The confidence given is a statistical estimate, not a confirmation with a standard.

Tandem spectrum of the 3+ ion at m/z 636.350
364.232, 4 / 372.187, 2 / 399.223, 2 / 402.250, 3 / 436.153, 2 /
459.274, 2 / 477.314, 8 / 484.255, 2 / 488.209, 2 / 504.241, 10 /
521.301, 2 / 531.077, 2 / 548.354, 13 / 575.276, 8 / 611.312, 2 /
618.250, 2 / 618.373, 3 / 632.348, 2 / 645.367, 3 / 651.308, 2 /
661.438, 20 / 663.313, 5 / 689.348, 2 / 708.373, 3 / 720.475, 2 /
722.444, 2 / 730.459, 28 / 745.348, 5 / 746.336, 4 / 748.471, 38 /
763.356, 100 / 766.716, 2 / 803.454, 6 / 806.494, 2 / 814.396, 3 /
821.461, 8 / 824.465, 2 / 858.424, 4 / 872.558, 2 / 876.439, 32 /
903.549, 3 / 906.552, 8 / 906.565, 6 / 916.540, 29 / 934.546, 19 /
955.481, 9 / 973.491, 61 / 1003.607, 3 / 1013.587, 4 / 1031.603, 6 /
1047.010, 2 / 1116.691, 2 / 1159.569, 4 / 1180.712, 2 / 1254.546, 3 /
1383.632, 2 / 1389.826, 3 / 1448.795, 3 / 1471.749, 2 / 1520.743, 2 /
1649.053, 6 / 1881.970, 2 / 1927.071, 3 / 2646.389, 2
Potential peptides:
1. LLHIALSWPITSANNEK (prob. 99%)
Modified residues: none; Calculated mass: 1906.0312 Da; Observed mass: 1906.028 Da
Labelled peaks: 364.232 [b3]; 372.187 [y3-H2O]; 399.223 [int. PITS]; 477.314 [b4]; 484.255 [int. LSWP]; 504.241 [y4]; 548.354 [b5]; 575.276 [y5]; 661.438 [b6]; 720.475 [a7]; 730.459 [b7-H2O]; 745.348 [y7-H2O]; 746.336 [y7-NH3]; 748.471 [b7]; 763.356 [y7]; 858.424 [y8-H2O]; 876.439 [y8]; 906.552 [a8]; 916.540 [b8-H2O]; 934.546 [b8]; 955.481 [y9-H2O]; 973.491 [y9]; 1003.607 [a9]; 1013.587 [b9-H2O]; 1031.603 [b9]; 1159.569 [y10]

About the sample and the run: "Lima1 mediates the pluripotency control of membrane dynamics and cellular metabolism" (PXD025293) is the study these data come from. Source species: Mus musculus. Conditions of this sample: treatment: proximity-dependent biotinylation of Lima1 interactors; extract: anti-biotin antibody enrichment of biotinylated peptides. Cleaved with trypsin. MS/MS acquired on timsTOF Pro. Processing: isotope clusters collapsed and converted to charge 1; other peaks left as measured.